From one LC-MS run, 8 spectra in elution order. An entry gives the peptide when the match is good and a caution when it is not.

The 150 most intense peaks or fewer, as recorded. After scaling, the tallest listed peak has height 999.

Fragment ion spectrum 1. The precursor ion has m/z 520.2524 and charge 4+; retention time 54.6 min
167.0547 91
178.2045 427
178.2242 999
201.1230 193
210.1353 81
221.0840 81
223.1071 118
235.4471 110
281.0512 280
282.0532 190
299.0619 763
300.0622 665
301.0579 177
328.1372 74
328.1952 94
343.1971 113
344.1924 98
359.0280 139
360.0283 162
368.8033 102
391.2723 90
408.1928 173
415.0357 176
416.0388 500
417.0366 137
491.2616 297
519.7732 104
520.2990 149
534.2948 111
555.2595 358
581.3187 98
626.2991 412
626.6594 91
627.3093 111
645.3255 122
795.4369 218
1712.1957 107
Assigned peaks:
m/z 408.19: y3+
m/z 555.26: y4+
m/z 626.30: y5+
m/z 343.20: b3+
m/z 645.33: b11++
m/z 344.19: y3-CH4SO+
m/z 491.26: y4-CH4SO+
Plausible peptides:
* DKVSSK[GG]NSLESYAFNM[Oxidation]K, 75%
* DK[GG]VSSKNSLESYAFNM[Oxidation]K, 15%
The peaks do not settle the modification site.
Protein match: Heat shock cognate 71 kDa protein (HSPA8, P11142)

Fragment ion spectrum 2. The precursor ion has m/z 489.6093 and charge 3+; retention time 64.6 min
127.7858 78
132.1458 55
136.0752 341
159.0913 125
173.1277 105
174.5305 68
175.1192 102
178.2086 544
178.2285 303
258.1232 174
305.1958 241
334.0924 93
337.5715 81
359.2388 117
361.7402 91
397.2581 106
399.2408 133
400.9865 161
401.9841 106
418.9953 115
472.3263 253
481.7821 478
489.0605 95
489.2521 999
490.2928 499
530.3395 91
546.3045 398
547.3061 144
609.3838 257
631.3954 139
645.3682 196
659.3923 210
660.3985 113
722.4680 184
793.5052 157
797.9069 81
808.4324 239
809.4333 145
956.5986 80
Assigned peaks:
m/z 175.12: y1+
m/z 530.34: y3+
m/z 645.37: y4+
m/z 808.43: y5+
m/z 546.30: b4+
m/z 659.39: b5+
m/z 631.40: a5+
m/z 136.08: immonium Y
m/z 547.31: b4+ M+1
m/z 660.40: b5+ M+1
m/z 809.43: y5+ M+1
Plausible peptides:
* RLEFLYDK[GG]LR, 99%
Share of listed intensity explained: 27%; Protein match: Protein transport protein Sec31A (SEC31A, O94979)
Probable co-eluting peptide: WALHILAR/2 at m/z 490.30, with b2+ 258.12, y3+ 359.24, y4+ 472.33, y5+ 609.38, y6+ 722.47, y7+ 793.51

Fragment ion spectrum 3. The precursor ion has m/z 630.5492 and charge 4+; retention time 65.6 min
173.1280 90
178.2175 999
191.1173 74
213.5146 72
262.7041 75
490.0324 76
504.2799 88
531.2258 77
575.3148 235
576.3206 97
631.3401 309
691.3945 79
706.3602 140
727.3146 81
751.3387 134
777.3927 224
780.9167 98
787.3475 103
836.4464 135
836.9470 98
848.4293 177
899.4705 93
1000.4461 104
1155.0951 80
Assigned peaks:
m/z 504.28: y3+
m/z 575.31: y4+
m/z 706.36: y5+
m/z 777.39: y6+
m/z 848.43: y7+
m/z 751.34: b14++
m/z 173.13: a2+
m/z 576.32: y4+ M+1
Plausible peptides:
* VTGEADVEFATHEDAVAAMAK[GG]DK, 90%
Share of listed intensity explained: 32%; Protein match: Heterogeneous nuclear ribonucleoprotein H2 (HNRNPH2, P55795)

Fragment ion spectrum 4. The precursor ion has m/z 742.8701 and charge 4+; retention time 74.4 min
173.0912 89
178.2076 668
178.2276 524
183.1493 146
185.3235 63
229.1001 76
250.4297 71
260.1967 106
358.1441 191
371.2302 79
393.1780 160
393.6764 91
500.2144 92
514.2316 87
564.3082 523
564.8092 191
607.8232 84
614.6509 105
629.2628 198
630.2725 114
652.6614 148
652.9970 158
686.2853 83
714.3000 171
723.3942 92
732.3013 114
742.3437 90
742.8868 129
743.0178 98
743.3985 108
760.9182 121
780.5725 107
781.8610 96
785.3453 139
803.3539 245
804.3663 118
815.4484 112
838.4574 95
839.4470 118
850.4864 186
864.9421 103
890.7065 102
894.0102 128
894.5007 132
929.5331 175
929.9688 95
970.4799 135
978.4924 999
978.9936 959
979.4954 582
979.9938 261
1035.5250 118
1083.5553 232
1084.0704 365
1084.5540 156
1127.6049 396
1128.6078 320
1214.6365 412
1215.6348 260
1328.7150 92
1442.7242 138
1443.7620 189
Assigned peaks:
m/z 260.20: y2+
m/z 1127.60: y9+
m/z 564.31: y9++
m/z 1214.64: y10+
m/z 607.82: y10++
m/z 929.97: y16++
m/z 978.49: y17++
m/z 652.66: y17+++
m/z 1083.56: y19++
m/z 173.09: b2+
m/z 803.35: b9+
m/z 714.30: b8-H2O+
m/z 785.35: b9-H2O+
m/z 229.10: PM internal
m/z 358.14: PME internal
m/z 514.23: PMEGV internal
m/z 629.26: PMEGVD internal
m/z 564.81: y9++ M+1
m/z 653.00: y17+++ M+1
m/z 978.99: y17++ M+1
m/z 979.50: y17++ M+2
m/z 979.99: y17++ M+3
m/z 1128.61: y9+ M+1
m/z 1215.63: y10+ M+1
Plausible peptides:
* ATESGAQSAPLPMEGVDISPK[GG]QDEGVLK, 90%
Share of listed intensity explained: 55%; Protein match: Peptidyl-prolyl cis-trans isomerase FKBP4 (FKBP4, Q02790)

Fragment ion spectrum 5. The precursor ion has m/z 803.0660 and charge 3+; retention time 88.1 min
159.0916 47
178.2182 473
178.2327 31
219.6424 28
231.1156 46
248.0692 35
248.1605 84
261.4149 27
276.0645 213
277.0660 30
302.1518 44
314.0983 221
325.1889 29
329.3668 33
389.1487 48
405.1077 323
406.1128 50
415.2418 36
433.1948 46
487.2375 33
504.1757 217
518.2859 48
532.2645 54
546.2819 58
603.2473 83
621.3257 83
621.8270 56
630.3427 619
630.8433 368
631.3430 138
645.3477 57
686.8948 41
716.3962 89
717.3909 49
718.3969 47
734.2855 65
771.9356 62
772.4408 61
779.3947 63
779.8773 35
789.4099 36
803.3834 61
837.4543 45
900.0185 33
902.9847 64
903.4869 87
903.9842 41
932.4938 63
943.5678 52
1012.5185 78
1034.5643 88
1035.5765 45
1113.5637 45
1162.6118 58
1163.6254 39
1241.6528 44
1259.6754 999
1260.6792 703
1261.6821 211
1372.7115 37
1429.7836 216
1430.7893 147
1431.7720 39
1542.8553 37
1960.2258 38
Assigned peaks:
m/z 248.16: y2+
m/z 1034.56: y8+
m/z 1162.61: y10+
m/z 1259.68: y11+
m/z 630.34: y11++
m/z 1429.78: y13+
m/z 1542.86: y14+
m/z 771.94: y14++
m/z 837.45: y15++
m/z 902.98: y16++
m/z 276.06: b2+
m/z 405.11: b3+
m/z 504.18: b4+
m/z 603.25: b5+
m/z 734.29: b6+
m/z 717.39: y6-H2O+
m/z 1241.65: y11-H2O+
m/z 248.07: a2+
m/z 231.12: VM internal
m/z 302.15: MIG internal
m/z 325.19: GLPG internal
m/z 389.15: C[Carbamidomethyl]EV internal
m/z 433.19: MMIG internal
m/z 159.09: immonium W
m/z 277.07: b2+ M+1
m/z 406.11: b3+ M+1
m/z 630.84: y11++ M+1
m/z 631.34: y11++ M+2
m/z 772.44: y14++ M+1
m/z 903.49: y16++ M+1
m/z 903.98: y16++ M+2
m/z 1035.58: y8+ M+1
m/z 1163.63: y10+ M+1
m/z 1260.68: y11+ M+1
m/z 1261.68: y11+ M+2
m/z 1430.79: y13+ M+1
Plausible peptides:
* DC[Carbamidomethyl]EVVMMIGLPGAGK[GG]TTWVTK, 90%
* DC[Carbamidomethyl]EVVMMIGLPGAGKTTWVTK[GG], 5%
The peaks do not settle the modification site.
Share of listed intensity explained: 73%; Protein match: Heterogeneous nuclear ribonucleoprotein U (HNRNPU, Q00839)

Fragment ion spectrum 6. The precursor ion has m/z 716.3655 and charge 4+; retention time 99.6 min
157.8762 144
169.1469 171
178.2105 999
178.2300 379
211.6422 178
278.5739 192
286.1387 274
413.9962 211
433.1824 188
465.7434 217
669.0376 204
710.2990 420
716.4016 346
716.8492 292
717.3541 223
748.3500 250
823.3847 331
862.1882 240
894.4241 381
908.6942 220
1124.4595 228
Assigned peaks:
m/z 710.30: y6+
m/z 823.38: y7+
m/z 894.42: y8+
m/z 286.14: b3+
Plausible peptides:
* DAVLLLFANK[GG]QDLPNAMAISEMTDK, 60%
* other, 40%

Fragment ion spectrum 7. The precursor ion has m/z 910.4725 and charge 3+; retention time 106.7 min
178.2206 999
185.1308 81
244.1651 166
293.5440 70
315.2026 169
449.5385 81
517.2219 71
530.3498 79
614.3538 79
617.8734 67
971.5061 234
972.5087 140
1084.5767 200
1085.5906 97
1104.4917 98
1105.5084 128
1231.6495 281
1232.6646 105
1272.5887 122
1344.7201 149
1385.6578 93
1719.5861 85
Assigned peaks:
m/z 244.17: y2+
m/z 315.20: y3+
m/z 614.35: y6+
m/z 971.51: y9+
m/z 1084.58: y10+
m/z 1231.65: y11+
m/z 1344.72: y12+
m/z 517.22: b8++
m/z 1104.49: b9+
m/z 1272.59: b11+
m/z 1385.66: b12+
m/z 972.51: y9+ M+1
Plausible peptides:
* AFEEAEK[GG]NAPAIIFIDELDAIAPK, 90%
Share of listed intensity explained: 50%; Protein match: Transitional endoplasmic reticulum ATPase (VCP, P55072)

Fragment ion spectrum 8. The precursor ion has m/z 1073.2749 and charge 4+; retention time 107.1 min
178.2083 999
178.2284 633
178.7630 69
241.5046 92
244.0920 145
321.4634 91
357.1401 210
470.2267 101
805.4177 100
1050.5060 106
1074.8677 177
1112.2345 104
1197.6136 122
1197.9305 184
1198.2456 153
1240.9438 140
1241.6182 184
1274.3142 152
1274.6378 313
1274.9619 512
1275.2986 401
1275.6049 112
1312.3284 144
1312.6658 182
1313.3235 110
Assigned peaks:
m/z 805.42: y7+
m/z 1050.51: y27+++
m/z 1197.61: y31+++
m/z 1274.31: y33+++
m/z 357.14: b3+
m/z 470.23: b4+
m/z 1274.64: y33+++ M+1
m/z 1274.96: y33+++ M+2
m/z 1275.30: y33+++ M+3
Plausible peptides:
* [Acetyl]-ADQLTEEQIAEFKEAFSLFDK[GG]DGDGTITTKELGTVMR, 20%
* [Acetyl]-ADQLTEEQIAEFK[GG]EAFSLFDKDGDGTITTKELGTVMR, 20%
* [Acetyl]-ADQLTEEQIAEFKEAFSLFDKDGDGTITTK[GG]ELGTVMR, 15%
* other, 45%
The peaks do not settle the modification site.

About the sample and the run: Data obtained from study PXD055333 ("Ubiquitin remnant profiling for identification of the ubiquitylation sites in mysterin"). Material from Homo sapiens was analysed. Sample details: strain: HEK293T; material: cells; extract: K-ε-GG ubiquitin remnant peptide enrichment. Enzymatic digestion was performed using trypsin. Instrument: Orbitrap Fusion Lumos (fragmentation by HCD).